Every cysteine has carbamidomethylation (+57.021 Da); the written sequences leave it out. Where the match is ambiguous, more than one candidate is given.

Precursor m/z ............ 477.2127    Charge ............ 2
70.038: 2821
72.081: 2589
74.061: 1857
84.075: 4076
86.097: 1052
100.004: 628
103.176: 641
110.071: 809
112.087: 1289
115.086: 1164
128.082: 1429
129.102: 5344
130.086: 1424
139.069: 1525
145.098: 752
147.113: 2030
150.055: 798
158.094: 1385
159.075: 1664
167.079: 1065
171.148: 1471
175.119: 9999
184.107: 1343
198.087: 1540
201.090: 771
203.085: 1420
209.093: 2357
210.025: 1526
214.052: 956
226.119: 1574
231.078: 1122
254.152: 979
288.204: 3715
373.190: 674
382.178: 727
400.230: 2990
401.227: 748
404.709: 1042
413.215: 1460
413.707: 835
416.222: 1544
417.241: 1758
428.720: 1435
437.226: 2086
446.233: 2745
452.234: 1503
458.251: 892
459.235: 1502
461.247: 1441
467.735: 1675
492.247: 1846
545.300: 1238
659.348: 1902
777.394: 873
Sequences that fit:
#1 M(ox)M(ox)NQEIR | almost certain
Modifications: oxidation on M1 and oxidation on M2
Error: +0.2 ppm
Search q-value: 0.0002
Precursor neutral mass: 952.411 Da
Stretches of unproven order: none
Identified fragments: 86.097 (immonium L/I) | 112.087 (immonium R-17) | 158.094 (y1-17) | 175.119 (y1) | 231.078 (b2-64) | 288.204 (y2) | 417.241 (y3) | 545.300 (y4) | 659.348 (y5)

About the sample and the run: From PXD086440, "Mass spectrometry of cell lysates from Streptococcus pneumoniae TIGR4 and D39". Species in the dataset: Streptococcus pneumoniae TIGR4 and Streptococcus pneumoniae D39. Recorded for this sample: strain: TIGR4; genotype: wild type; material: cell lysate; extract: size-exclusion fractions 4-5, >10 kDa, SDS-PAGE band. Digest: trypsin. The instrument was Q Exactive HF.